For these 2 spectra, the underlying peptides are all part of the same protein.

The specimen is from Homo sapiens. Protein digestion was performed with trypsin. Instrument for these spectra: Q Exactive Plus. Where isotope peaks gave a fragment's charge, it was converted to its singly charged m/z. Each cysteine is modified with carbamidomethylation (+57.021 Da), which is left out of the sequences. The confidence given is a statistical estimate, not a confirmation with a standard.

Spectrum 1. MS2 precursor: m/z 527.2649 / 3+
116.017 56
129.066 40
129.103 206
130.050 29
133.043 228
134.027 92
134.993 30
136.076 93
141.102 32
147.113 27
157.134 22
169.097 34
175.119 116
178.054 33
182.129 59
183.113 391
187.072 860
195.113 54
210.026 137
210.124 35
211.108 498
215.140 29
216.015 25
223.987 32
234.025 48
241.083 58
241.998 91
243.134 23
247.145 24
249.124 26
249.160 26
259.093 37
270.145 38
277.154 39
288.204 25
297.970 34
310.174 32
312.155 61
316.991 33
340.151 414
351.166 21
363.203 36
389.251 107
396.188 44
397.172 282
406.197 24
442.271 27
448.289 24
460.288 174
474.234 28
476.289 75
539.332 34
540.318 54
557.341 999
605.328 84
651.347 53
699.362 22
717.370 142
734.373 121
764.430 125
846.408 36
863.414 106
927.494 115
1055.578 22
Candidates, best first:
#1 KAYLEEECPATLR (near certain)
Explained peaks: 133.043 imm C(cam) | 136.076 imm Y | 175.119 y1 | 182.129 b2-H2O | 183.113 b2-NH3 | 270.145 int. PAT | 288.204 y2 | 363.203 b3 | 389.251 y3 | 406.197 int. YLE | 448.289 a4 | 460.288 y4 | 476.289 b4 | 539.332 y5-H2O | 540.318 y5-NH3 | 557.341 y5 | 605.328 b5 | 699.362 y6-H2O | 717.370 y6 | 734.373 b6 | 846.408 y7 | 863.414 b7

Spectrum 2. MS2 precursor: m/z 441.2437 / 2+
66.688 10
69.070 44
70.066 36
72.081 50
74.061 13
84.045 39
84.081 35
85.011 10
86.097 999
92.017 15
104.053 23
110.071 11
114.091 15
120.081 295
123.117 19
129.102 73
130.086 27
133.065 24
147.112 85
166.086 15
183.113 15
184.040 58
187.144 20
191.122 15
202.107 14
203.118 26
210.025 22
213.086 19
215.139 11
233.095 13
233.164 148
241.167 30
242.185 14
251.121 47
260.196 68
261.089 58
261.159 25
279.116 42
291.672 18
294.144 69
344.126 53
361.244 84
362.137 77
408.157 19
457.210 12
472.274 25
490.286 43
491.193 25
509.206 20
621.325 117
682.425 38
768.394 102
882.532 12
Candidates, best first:
#1 IFMETLK (near certain)
Explained peaks: 74.061 imm T | 84.045 imm E-H2O | 84.081 imm K-NH3 | 86.097 imm L/I | 104.053 imm M | 120.081 imm F | 129.102 y1-H2O | 130.086 y1-NH3 | 147.112 y1 | 187.144 int. TL-CO | 215.139 int. TL | 233.095 int. ME-CO | 233.164 a2 | 242.185 y2-H2O | 251.121 int. FM-CO | 260.196 y2 | 261.089 int. ME | 261.159 b2 | 279.116 int. FM | 344.126 int. MET-H2O | 361.244 y3 | 362.137 int. MET | 408.157 int. FME | 472.274 y4-H2O | 490.286 y4 | 509.206 int. FMET | 621.325 y5 | 768.394 y6

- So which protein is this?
  Zinc-alpha-2-glycoprotein (AZGP1, P25311).

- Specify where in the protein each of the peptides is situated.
  IFMETLK (96-102), KAYLEEECPATLR (179-191).

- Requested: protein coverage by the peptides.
  The sequence coverage is 20 of 298 residues, equal to 7%.